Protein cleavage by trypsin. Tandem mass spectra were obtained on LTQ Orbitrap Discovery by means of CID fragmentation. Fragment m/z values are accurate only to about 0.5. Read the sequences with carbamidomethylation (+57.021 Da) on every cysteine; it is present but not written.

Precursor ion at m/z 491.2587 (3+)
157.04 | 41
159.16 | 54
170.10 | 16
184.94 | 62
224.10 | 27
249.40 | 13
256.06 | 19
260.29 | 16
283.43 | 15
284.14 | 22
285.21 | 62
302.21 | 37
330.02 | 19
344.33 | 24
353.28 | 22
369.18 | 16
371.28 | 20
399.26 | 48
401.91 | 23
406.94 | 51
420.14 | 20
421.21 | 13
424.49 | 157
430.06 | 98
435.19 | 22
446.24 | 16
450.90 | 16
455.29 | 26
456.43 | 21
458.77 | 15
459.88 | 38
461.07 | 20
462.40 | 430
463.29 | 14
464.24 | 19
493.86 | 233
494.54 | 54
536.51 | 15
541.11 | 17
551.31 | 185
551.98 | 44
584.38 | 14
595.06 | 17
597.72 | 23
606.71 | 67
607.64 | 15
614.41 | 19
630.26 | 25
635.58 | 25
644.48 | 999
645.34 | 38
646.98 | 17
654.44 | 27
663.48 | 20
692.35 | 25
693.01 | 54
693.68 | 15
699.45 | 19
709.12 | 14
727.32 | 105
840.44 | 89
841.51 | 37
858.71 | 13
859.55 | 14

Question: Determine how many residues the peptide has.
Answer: It has 13 residues.

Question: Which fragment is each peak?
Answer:
- y11(2+), 644.48
- y12(3+) or b8-18(2+), 462.40
- y9(2+), 493.86
- y10(2+), 551.31
- y11(3+), 430.06
- b11(2+), 606.71
- immonium W, 159.16
- y12(2+), 693.01
- a2, 157.04
- y6(2+), 344.33
- y7(2+), 401.91
- b3, 371.28

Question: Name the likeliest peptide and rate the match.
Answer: SPWDPSDRSALLK, 99%

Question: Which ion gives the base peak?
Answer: m/z 644.48 is assigned as y11(2+), that is, the last 11 residues (WDPSDRSALLK), charge 2+.

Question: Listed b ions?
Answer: b3 and b11.

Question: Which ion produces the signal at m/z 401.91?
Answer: The ion y7(2+) accounts for m/z 401.91: the last 7 residues (DRSALLK), charge 2+.

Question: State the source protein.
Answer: Natriuretic peptides A (Nppa, P05125), residues 99 to 111.